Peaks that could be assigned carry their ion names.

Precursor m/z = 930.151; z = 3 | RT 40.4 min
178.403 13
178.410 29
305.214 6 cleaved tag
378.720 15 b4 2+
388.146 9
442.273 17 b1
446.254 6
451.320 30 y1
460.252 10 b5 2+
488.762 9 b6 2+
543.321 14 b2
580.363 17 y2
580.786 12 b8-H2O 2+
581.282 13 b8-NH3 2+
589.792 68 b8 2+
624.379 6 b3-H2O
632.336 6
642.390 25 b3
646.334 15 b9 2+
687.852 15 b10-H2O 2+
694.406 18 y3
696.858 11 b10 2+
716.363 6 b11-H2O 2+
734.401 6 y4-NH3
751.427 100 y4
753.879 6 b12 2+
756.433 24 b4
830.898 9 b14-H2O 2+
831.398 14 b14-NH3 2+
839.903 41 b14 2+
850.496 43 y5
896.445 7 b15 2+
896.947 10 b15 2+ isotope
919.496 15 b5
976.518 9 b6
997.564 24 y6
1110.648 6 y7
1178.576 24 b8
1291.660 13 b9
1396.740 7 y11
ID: (+304.21)-HTVNYGSDLTGGGDLFVGNEK(+304.21) (99%)
Molecular formula: C110[13C]14H192N28[15N]4O40 | Theoretical neutral mass: 2787.4325 Da | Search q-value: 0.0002 | From protein: Keratin, type I cytoskeletal 20 (KRT20, P35900) | Residues: 51-71 | Taxon: Homo sapiens | Order not fixed by the main ion series: S7-D8, G13-D14

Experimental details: The analysed material came from Homo sapiens. For digestion, trypsin was used. Instrument: Orbitrap Fusion Lumos (fragmentation by HCD).